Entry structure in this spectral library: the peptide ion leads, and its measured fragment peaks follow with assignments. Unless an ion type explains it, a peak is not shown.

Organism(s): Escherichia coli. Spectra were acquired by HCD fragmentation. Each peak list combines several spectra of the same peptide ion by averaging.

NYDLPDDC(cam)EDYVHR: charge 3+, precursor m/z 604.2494
136.08 : 1000 [imm Y];
175.12 : 678 [y1+];
250.12 : 766 [a2+];
261.09 : 235 [b2-NH3+];
278.11 : 318 [b2+];
312.18 : 318 [y2+];
328.11 : 200 [internal-PDD];
393.14 : 223 [b3+];
411.25 : 197 [y3+];
574.31 : 307 [y4+];
653.26 : 240 [y10++];
689.34 : 242 [y5+];
732.21 : 88 [internal-PDDC(cam)ED];
818.38 : 178 [y6+];
978.41 : 182 [y7+];
1093.43 : 208 [y8+];
1208.46 : 246 [y9+];
1305.51 : 185 [y10+]
Match probability: 99%

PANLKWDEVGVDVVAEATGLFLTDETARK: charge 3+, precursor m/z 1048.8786
283.14 : 391 [b3+];
286.14 : 218 [internal-EVG];
368.23 : 191 [a4+];
396.22 : 317 [b4+];
524.32 : 200 [b5+];
604.35 : 253 [y5+];
662.83 : 1000 [b12++];
712.37 : 413 [b13++];
719.37 : 248 [y6+];
820.42 : 439 [y7+];
825.42 : 218 [b7+];
933.50 : 462 [y8+];
954.47 : 216 [b8+];
1053.54 : 267 [b9+];
1080.57 : 681 [y9+];
1191.60 : 292 [b11-H2O+];
1192.60 : 302 [b11-NH3+];
1193.64 : 315 [y10+];
1209.62 : 232 [b11+];
1250.68 : 684 [y11+];
1311.16 : 236 [y24++];
1324.66 : 229 [b12+];
1351.72 : 649 [y12+];
1422.76 : 434 [y13+];
1423.75 : 461 [y13+ iso1];
1551.80 : 309 [y14+];
1622.84 : 472 [y15+]
Match probability: 99%

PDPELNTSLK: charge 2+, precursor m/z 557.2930
129.10 : 572 [y1-H2O+];
130.09 : 260 [y1-NH3+];
147.11 : 382 [y1+];
185.09 : 985 [a2+];
213.09 : 788 [b2+];
260.20 : 177 [y2+];
347.23 : 161 [y3+];
448.27 : 115 [y4+];
451.25 : 554 [y8++];
562.32 : 273 [y5+];
675.41 : 503 [y6+];
804.45 : 331 [y7+];
901.50 : 1000 [y8+];
1016.52 : 123 [y9+]
Match probability: 99%